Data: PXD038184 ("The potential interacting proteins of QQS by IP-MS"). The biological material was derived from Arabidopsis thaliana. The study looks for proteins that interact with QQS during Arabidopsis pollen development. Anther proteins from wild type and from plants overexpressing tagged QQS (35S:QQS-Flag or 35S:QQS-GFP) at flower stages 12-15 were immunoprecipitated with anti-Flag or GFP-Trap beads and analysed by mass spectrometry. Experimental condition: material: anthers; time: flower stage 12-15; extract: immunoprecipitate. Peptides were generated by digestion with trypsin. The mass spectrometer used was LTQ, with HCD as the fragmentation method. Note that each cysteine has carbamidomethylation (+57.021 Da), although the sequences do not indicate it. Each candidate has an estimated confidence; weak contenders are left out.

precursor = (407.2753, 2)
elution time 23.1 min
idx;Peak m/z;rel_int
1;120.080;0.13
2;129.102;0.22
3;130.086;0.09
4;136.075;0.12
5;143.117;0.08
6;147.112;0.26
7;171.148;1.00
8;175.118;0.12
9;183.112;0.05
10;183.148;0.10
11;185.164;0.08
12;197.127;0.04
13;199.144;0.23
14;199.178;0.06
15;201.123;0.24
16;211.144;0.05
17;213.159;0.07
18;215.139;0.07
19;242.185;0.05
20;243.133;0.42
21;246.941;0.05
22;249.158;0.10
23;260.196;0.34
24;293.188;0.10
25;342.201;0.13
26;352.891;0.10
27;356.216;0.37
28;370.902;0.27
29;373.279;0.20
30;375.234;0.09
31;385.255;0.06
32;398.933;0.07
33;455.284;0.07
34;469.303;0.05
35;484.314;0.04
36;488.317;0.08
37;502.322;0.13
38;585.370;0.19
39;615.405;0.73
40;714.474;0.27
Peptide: VVLEILK
Match probability: 0.50
Not ruled out: VVLELLK (0.50)
Interpreted peaks under the best match: {"129.102": "y1-18", "130.086": "y1-17", "147.112": "y1", "171.148": "a2", "185.164": "int VL-28", "199.144": "b2", "213.159": "int VL", "215.139": "int LE-28", "242.185": "y2-18", "243.133": "int LE", "260.196": "y2", "342.201": "int VLE", "356.216": "int LEI", "373.279": "y3", "455.284": "int VLEI", "469.303": "int LEIL", "484.314": "y4-18", "502.322": "y4", "615.405": "y5", "714.474": "y6"}